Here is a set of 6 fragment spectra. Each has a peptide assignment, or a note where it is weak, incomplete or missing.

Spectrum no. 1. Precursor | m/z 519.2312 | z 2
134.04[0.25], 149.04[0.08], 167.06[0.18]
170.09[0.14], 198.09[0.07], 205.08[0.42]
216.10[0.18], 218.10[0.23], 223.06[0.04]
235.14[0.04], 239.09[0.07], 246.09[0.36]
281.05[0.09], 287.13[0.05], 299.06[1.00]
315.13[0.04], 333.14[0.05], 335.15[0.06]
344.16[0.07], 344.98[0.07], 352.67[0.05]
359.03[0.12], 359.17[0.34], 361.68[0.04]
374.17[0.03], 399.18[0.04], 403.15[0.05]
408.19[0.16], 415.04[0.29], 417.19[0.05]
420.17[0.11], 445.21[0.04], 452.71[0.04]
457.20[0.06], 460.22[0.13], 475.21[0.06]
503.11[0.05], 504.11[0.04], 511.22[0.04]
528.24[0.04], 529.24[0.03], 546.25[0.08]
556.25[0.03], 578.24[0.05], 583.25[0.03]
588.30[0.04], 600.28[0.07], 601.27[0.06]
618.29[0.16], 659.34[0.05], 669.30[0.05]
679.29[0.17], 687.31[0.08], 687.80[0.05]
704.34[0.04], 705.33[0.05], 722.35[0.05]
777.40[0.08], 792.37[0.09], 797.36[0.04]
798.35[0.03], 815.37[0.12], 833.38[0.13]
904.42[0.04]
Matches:
1. NMITGTSQAD	0.99
Theoretical neutral mass: 1036.4495 Da; Precursor mass error: -1.6 ppm; Explained intensity: 48%; Cleavages seen: 7 of 9; Order not shown by the fragments: N1-M2, G5-T6
Identified fragments: 134.04 = y1+, 198.09 = SQ-H2O internal, 205.08 = y2+, 216.10 = SQ internal, 218.10 = a2+, 246.09 = b2+, 287.13 = SQA internal, 315.13 = y3-H2O+, 333.14 = y3+, 359.17 = b3+, 374.17 = GTSQ internal, 403.15 = y4-NH3+, 420.17 = y4+, 460.22 = b4+, 578.24 = y6+, 600.28 = b6-H2O+, 601.27 = b6-NH3+, 618.29 = b6+, 679.29 = y7+, 687.31 = b7-H2O+, 792.37 = y8+, 815.37 = b8-H2O+, 833.38 = b8+, 904.42 = b9+

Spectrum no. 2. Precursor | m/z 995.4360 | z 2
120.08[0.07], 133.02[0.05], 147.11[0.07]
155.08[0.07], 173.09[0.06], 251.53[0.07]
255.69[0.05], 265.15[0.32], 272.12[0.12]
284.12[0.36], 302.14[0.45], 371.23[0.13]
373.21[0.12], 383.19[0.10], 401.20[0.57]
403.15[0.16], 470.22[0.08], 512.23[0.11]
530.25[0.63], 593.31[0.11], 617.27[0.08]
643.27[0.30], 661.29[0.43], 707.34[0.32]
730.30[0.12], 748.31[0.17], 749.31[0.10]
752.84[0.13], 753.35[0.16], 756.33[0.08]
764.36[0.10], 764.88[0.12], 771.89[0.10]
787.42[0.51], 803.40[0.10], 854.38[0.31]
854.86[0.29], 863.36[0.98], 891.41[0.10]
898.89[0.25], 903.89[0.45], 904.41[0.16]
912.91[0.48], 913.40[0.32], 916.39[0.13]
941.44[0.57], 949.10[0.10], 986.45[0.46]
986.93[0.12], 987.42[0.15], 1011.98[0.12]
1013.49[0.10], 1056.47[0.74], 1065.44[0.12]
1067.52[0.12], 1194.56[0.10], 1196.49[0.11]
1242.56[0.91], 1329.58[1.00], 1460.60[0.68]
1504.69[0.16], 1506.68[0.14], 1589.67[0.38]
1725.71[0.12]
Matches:
1. ATEVEMSWDSFNRGDVF	0.99
Theoretical neutral mass: 1988.8574 Da; Precursor mass error: +0.0 ppm; Explained intensity: 67%; Cleavages seen: 11 of 16; Organism: Homo sapiens; Order not shown by the fragments: A1-T2, S10-F11, R13-D15, V16-F17
Identified fragments: 120.08 = F immonium, 155.08 = b2-H2O+, 173.09 = b2+, 265.15 = y2+, 272.12 = GDV internal, 284.12 = b3-H2O+, 302.14 = b3+, 373.21 = a4+, 383.19 = b4-H2O+, 401.20 = b4+, 512.23 = b5-H2O+, 530.25 = b5+, 593.31 = y5+, 643.27 = b6-H2O+, 661.29 = b6+, 707.34 = y6+, 730.30 = b7-H2O+, 748.31 = b7+, 854.86 = b15-NH3++, 863.36 = b15++, 903.89 = b16-H2O++, 916.39 = b8-H2O+, 941.44 = y8+, 986.93 = parent-NH3++, 1056.47 = y9+, 1242.56 = y10+, 1329.58 = y11+, 1460.60 = y12+, 1589.67 = y13+, 1725.71 = b15+

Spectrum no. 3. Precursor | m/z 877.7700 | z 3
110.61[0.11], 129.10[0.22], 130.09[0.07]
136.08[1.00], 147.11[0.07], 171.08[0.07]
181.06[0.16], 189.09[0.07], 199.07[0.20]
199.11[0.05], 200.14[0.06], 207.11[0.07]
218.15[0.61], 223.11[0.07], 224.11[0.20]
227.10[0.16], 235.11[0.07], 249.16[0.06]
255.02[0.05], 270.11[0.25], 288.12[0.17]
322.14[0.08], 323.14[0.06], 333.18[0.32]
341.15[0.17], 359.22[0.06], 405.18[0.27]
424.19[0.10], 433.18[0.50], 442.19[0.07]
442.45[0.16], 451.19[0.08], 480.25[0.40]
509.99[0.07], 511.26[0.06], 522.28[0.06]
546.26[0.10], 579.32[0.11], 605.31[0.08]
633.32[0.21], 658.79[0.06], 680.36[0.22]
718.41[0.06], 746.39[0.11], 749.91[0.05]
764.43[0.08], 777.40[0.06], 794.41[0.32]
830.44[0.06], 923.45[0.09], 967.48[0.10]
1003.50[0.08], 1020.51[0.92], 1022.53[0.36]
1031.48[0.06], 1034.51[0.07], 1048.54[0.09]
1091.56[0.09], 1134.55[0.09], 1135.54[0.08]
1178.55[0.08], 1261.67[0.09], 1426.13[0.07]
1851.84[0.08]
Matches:
1. ERLIGDAAKNQVAMNPQ(deam)NTVFDAK	0.80
2. ERLIGDAAKNQVAMNPQN(deam)TVFDAK	0.05
The fragments leave the site open.
Organism: Homo sapiens
Identified fragments (first sequence): 129.10 = y1-H2O+, 130.09 = y1-NH3+, 147.11 = y1+, 200.14 = y2-H2O+, 218.15 = y2+, 333.18 = y3+, 341.15 = NPQ(deam) internal, 442.19 = PQ(deam)NT internal, 480.25 = y4+, 579.32 = y5+, 680.36 = y6+, 777.40 = y7-NH3+, 794.41 = y7+, 923.45 = y8+, 967.48 = b18-H2O++, 1003.50 = y9-NH3+, 1020.51 = y9+, 1134.55 = y10+

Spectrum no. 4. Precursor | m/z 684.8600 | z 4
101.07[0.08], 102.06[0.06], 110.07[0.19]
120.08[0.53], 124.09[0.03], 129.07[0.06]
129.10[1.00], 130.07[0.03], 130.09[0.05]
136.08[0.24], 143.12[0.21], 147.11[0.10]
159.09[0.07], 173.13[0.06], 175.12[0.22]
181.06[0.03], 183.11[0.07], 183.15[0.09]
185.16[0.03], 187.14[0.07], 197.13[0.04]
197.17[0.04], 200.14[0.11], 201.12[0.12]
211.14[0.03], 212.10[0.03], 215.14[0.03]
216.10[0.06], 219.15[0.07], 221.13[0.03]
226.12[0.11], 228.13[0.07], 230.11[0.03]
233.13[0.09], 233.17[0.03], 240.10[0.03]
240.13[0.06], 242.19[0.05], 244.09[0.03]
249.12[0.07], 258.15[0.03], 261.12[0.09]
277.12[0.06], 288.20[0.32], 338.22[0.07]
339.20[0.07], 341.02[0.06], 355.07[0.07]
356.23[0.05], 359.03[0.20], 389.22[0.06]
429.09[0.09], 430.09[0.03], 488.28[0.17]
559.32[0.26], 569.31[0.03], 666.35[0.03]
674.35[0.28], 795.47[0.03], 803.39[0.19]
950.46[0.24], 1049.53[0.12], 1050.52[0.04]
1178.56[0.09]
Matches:
1. KNLPYKVTQDELKEVFEDAAEIR isolated at M+1	0.70
2. KNLPYKVTQ(deam)DELKEVFEDAAEIR	0.20
The 1 Da shift has two readings: isotope or deamidation.
Organism: Homo sapiens
Identified fragments (first sequence): 101.07 = Q immonium, 102.06 = E immonium, 120.08 = F immonium, 136.08 = Y immonium, 173.13 = VT-CO internal, 175.12 = y1+, 183.11 = VT-H2O internal, 183.15 = LP-CO internal, 200.14 = NL-CO internal, 201.12 = VT internal, 211.14 = LP internal, 212.10 = TQ-H2O internal, 216.10 = QD-CO internal, 226.12 = b2-NH3+, 228.13 = NL internal, 230.11 = TQ internal, 233.13 = PY-CO internal, 240.13 = KE-H2O internal, 242.19 = LK internal, 244.09 = QD internal, 249.12 = FE-CO internal, 258.15 = KE internal, 261.12 = PY internal, 277.12 = FE internal, 288.20 = y2+, 338.22 = b3-H2O+, 339.20 = b3-NH3+, 356.23 = b3+, 389.22 = PYK internal, 488.28 = y4+, 559.32 = y5+, 674.35 = y6+, 803.39 = y7+, 950.46 = y8+, 1049.53 = y9+, 1178.56 = y10+

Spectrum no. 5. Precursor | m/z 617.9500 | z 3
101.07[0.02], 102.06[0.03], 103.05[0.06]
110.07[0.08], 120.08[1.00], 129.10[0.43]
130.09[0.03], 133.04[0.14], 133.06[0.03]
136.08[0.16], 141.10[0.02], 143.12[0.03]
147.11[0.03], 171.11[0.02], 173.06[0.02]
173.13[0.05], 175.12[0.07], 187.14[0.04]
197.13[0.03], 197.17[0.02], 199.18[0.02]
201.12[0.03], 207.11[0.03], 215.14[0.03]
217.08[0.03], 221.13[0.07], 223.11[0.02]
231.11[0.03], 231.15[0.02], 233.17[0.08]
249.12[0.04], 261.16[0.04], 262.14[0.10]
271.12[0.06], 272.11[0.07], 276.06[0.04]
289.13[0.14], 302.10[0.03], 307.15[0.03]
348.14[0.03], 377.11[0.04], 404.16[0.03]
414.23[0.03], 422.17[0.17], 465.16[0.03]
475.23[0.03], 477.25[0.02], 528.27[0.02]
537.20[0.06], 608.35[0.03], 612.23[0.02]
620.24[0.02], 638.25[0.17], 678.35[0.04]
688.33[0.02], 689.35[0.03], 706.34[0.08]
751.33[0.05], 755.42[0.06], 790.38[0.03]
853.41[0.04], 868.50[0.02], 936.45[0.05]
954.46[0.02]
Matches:
1. KIGDEYFTFITDC(cam)KD	0.90
Theoretical neutral mass: 1850.8397 Da; Precursor mass error: -6.2 ppm; Explained intensity: 67%; Cleavages seen: 9 of 14; Organism: Homo sapiens; Order not shown by the fragments: K1-D4, E5-Y6, K14-D15
Identified fragments: 102.06 = E immonium, 120.08 = F immonium, 133.04 = C(cam) immonium, 136.08 = Y immonium, 141.10 = b3-H2O++, 143.12 = IG-CO internal, 171.11 = IG internal, 173.06 = GD internal, 187.14 = IT-CO internal, 197.13 = IT-H2O internal, 215.14 = IT internal, 217.08 = TD internal, 221.13 = FT-CO internal, 231.11 = FT-H2O internal, 233.17 = FI-CO internal, 249.12 = FT internal, 261.16 = FI internal, 262.14 = y2+, 276.06 = DC(cam) internal, 289.13 = C(cam)K internal, 302.10 = GDE internal, 377.11 = TDC(cam) internal, 404.16 = y3-H2O+, 414.23 = b4+, 422.17 = y3+, 465.16 = GDEY internal, 537.20 = y4+, 620.24 = y5-H2O+, 638.25 = y5+, 688.33 = b6-H2O+, 706.34 = b6+, 751.33 = y6+, 853.41 = b7+, 936.45 = b8-H2O+, 954.46 = b8+

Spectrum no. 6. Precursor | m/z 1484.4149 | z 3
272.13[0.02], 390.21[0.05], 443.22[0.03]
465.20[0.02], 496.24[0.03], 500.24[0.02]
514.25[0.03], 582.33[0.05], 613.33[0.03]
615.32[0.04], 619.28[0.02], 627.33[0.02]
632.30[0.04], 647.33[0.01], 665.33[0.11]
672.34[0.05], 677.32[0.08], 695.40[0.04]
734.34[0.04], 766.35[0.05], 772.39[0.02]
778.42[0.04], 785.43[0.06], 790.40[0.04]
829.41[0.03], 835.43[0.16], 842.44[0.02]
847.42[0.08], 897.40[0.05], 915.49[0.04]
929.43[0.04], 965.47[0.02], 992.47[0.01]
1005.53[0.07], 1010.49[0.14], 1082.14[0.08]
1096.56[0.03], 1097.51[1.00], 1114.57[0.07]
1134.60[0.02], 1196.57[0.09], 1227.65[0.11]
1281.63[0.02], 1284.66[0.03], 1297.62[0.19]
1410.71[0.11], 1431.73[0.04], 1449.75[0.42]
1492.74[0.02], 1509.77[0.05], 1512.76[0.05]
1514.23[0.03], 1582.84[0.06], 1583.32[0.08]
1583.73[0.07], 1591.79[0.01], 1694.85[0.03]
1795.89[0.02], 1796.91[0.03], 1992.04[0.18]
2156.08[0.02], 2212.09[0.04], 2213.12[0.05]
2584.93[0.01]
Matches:
1. (ac)-PEEISSMVLTKMKEIAEAYLGGKVHSAVITVPAYFNDSQR	0.55
Identified fragments: 272.13 = AEA internal, 390.21 = y3+, 619.28 = y5+, 766.35 = y6+, 897.40 = b8-H2O+, 1010.49 = b9-H2O+, 1097.51 = y9+, 1196.57 = y10+, 1297.62 = y11+, 1410.71 = y12+, 1492.74 = y13-NH3+, 1509.77 = y13+

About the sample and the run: Sample source (organism): Homo sapiens. Acquired with HCD fragmentation.